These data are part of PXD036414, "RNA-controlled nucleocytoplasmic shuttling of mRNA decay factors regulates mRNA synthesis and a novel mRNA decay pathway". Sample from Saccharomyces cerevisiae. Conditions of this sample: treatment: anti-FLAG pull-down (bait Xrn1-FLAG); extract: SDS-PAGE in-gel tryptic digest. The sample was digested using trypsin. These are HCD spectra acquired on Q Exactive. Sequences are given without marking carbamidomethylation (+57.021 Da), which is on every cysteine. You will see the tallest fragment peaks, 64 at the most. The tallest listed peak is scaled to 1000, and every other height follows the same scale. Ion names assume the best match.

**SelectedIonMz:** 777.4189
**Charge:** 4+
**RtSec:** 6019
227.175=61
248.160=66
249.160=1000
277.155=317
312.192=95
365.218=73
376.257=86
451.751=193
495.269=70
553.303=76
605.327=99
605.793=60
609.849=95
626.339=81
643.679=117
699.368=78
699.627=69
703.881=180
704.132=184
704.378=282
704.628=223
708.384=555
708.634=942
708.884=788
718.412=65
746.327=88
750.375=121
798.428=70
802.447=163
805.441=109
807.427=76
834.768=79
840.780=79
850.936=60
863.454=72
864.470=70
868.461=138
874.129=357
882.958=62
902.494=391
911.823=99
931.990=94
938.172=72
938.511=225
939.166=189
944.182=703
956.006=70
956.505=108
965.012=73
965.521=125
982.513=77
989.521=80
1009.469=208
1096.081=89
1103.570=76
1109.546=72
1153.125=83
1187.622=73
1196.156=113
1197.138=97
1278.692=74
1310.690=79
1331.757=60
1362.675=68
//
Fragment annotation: 248.160 -> y2 +TK; 376.257 -> y3 +K; 605.327 -> y5 +ND; 718.412 -> y6 +I; 805.441 -> y7 +S; 902.494 -> y8 +P; 451.751 -> y8(2+); 989.521 -> y9 +S; 495.269 -> y9(2+); 1103.570 -> y10 +N; 1362.675 -> y13 +SAT; 750.375 -> y14(2+) +H; 863.454 -> y16(2+) +LI; 931.990 -> y17(2+) +H; 982.513 -> y18(2+) +T; 1096.081 -> y20(2+) +NI; 1310.690 -> y24(2+); 874.129 -> y24(3+); 911.823 -> y25(3+) +I; 944.182 -> y26(3+) +P; 708.384 -> y26(4+); 277.155 -> b2 +YL; 1187.622 -> y22-NH3(2+); 699.368 -> b6-NH3; 864.470 -> b15-NH3(2+); 249.160 -> a2; 227.175 -> internal-LI; 312.192 -> internal-PIT; 708.634 -> y26(4+) M+1; 708.884 -> y26(4+) M+2
Shortlist:
  YLPITQSLNITHLIHSATNSPSINDKTK, 99%
Calculated monoisotopic mass: 3105.6459 Da | Precursor mass error: +0.2 ppm | Share of listed intensity explained: 65% | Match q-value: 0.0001 | Protein: Enhancer of mRNA-decapping protein 3 (EDC3, P39998) | Position in protein: 208-235 | Species: Saccharomyces cerevisiae